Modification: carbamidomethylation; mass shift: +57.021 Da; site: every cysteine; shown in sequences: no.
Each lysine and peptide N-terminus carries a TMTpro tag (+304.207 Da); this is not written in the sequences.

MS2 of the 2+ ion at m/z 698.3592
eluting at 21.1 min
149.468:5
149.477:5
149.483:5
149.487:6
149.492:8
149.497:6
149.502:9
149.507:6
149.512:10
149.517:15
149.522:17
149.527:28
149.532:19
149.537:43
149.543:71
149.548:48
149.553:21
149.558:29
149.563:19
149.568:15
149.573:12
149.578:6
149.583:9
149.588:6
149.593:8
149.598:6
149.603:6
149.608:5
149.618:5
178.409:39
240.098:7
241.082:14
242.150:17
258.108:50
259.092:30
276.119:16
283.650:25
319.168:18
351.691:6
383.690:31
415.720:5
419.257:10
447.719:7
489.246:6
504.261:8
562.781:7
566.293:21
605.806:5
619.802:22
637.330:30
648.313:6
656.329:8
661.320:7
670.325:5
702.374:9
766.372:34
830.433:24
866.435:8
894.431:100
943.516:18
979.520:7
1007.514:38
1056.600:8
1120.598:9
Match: NM(ox)AEQIIQE
Probability: 0.99
Could also be: n/a
Formula: C52[13C]7H99N13[15N]2O21S
Monoisotopic mass: 1394.7036 Da
Precursor error: +0.2 ppm
Intensity explained: 37%
Cleavages seen: 7 of 8
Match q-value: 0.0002
Protein's organism: Homo sapiens
Measured neutral mass: 1394.704 Da
Residues whose order the peaks leave open: Q8-E9
Matched peaks: y2 276.12 | y7 830.43 | b1 419.26 | b2 566.29 | b3 637.33 | b4 766.37 | b5 894.43 | b6 1007.51 | b7 1120.60 | y2-H2O 258.11 | y2-NH3 259.09 | b4-CH4SO 702.37 | b6-CH4SO 943.52 | b7-CH4SO 1056.60 | a5 866.44 | a6 979.52

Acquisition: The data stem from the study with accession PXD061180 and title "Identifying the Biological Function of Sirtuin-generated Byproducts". Source organism: Homo sapiens. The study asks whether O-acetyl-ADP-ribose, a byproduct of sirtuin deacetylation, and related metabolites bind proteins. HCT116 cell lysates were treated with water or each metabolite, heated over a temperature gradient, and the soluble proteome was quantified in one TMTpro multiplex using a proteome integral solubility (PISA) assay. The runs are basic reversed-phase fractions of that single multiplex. Recorded for this sample: strain: HCT116; material: cell lysate; extract: soluble fraction after 48-58 °C heat gradient; multiplexed treatments: water control, O-acetyl-ADP-ribose, ADP-ribose, nicotinamide, NAD, AMP (1 mM each). The peptides result from digestion with trypsin. Tandem mass spectra were obtained on Orbitrap Fusion Lumos by means of HCD fragmentation.